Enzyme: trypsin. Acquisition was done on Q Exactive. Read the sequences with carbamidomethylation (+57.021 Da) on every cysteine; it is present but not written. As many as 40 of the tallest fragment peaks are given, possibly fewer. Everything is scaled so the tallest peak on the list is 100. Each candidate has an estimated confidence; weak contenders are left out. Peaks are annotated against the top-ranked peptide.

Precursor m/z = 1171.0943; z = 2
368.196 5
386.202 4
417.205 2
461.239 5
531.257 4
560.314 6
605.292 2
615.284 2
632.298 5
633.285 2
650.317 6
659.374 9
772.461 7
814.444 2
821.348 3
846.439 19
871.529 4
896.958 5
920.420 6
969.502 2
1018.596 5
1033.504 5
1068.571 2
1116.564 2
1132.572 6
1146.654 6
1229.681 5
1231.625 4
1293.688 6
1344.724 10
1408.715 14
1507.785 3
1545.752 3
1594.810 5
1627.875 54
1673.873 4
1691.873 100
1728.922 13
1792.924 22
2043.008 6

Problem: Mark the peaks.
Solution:
mz,ion
1691.873,y16
1627.875,y16-CH4SO
1792.924,y17
846.439,y16++
1408.715,y13
1728.922,y17-CH4SO
1344.724,y13-CH4SO
659.374,y6
772.461,y7
1293.688,y12
560.314,y5
1146.654,y11
2043.008,y19
650.317,b6
461.239,y4
1594.810,y15
368.196,b4-H2O
896.958,y17++
1018.596,y9
632.298,b6-H2O
1673.873,y16-H2O
871.529,y8
386.202,b4
531.257,b5-H2O
1507.785,y14
814.444,y16-CH4SO++
969.502,y18-H2O++
633.285,b6-NH3

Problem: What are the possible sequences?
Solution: NLASYTPSVDM[Oxidation]GAFVIVVNAEK (firm)

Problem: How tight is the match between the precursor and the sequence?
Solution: From the calculated m/z, 1171.0909, an error of +2.9 ppm follows.

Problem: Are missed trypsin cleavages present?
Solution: Zero missed sites.

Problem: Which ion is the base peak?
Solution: mz=1691.873; ion=y16; description=the last 16 residues (PSVDMGAFVIVVNAEK), charge 1+

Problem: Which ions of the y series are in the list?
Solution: y4, y5, y6, y7, y8, y9, y11, y12, y13, y14, y15, y16, y17 and y19.